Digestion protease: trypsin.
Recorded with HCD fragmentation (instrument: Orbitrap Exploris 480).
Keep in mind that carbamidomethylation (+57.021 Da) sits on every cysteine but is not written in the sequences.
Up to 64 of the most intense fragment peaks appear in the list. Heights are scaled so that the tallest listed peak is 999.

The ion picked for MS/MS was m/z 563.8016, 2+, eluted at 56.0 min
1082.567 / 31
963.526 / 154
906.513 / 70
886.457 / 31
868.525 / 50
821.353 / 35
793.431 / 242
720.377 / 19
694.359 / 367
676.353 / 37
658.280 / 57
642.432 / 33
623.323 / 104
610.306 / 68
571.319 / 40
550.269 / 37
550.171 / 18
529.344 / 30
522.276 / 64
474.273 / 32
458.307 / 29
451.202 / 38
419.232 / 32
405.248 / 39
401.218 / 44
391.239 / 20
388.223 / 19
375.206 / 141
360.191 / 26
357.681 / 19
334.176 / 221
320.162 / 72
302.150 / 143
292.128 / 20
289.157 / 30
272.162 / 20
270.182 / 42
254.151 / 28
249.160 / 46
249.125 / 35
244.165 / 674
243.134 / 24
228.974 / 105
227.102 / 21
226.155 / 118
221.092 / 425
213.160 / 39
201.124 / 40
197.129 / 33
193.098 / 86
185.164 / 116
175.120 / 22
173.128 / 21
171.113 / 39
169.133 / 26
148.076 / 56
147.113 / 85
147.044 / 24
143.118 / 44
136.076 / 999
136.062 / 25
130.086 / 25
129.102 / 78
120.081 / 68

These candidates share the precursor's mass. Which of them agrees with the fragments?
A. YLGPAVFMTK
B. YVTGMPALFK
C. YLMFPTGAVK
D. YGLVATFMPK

D
In terms of matched b and y ions, the counts are 4 for A, 2 for B, 2 for C and 11 for D.

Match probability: 0.99
Marked peaks: 147.113 -> y1; 244.165 -> y2; 375.206 -> y3; 522.276 -> y4; 623.323 -> y5; 694.359 -> y6; 793.431 -> y7; 906.513 -> y8; 963.526 -> y9; 221.092 -> b2; 334.176 -> b3; 129.102 -> y1-H2O; 130.086 -> y1-NH3; 226.155 -> y2-H2O; 676.353 -> y6-H2O; 193.098 -> a2; 143.118 -> int. GL-CO; 171.113 -> int. GL; 185.164 -> int. LV-CO; 213.160 -> int. LV; 249.125 -> int. TF; 254.151 -> int. VAT-H2O; 270.182 -> int. GLV; 272.162 -> int. VAT; 302.150 -> int. ATF-H2O; 320.162 -> int. ATF; 419.232 -> int. VATF; 451.202 -> int. ATFM; 120.081 -> imm F; 136.076 -> imm Y